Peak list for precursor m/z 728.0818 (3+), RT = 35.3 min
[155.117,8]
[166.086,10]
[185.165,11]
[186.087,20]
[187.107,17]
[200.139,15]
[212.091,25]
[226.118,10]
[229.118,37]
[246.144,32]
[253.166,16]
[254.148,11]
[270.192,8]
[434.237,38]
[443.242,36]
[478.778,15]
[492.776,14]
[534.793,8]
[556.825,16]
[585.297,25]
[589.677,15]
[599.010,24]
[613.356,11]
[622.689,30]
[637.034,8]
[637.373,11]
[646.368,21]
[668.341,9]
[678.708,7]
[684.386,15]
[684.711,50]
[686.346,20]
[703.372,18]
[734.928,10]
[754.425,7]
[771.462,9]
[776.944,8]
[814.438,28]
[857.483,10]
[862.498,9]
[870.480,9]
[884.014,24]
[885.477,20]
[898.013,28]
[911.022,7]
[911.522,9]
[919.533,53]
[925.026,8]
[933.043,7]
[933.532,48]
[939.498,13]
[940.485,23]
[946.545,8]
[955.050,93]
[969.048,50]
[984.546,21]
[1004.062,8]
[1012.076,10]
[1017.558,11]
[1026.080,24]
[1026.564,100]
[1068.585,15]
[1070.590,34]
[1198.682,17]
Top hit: LREGETKAVKTVRTPGAAANL (firm)
Chemical formula: C93H164N30O30
Error: +0.3 ppm
Share of listed intensity explained: 55%
Backbone bonds with an ion: 14 of 20
Protein match: Alpha-1B-glycoprotein (A1BG, P04217)
Location: 435-455
Protein's organism: Homo sapiens
Assigned peaks: [(186.09, "int AN"), (200.14, "int KA"), (226.12, "int PGA"), (229.12, "y2-NH3"), (246.14, "y2"), (253.17, "b2-NH3"), (270.19, "b2"), (434.24, "b8-H2O^2+"), (443.24, "b8^2+"), (492.78, "b9^2+"), (556.83, "b10^2+"), (585.30, "b5"), (668.34, "b6-H2O"), (686.35, "b6"), (734.93, "b13^2+"), (776.94, "b14-NH3^2+"), (814.44, "b7"), (857.48, "a8"), (862.50, "b16^2+"), (870.48, "y9"), (885.48, "b8"), (898.01, "b17^2+"), (925.03, "b18-NH3^2+"), (933.53, "b18^2+"), (969.05, "b19^2+"), (984.55, "b9"), (1017.56, "b20-NH3^2+"), (1026.08, "b20^2+"), (1026.56, "y20-NH3^2+"), (1070.59, "y11"), (1198.68, "y12")]

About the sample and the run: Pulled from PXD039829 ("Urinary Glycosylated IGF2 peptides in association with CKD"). The sample comes from Homo sapiens. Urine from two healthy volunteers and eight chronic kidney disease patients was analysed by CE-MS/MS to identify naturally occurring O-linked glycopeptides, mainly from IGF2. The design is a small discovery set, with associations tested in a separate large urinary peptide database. Recorded for this sample: material: urine; method: CE-MS/MS, Orbitrap Velos, positive mode, HCD. Keep in mind that nobody digested this sample with a protease before measuring it.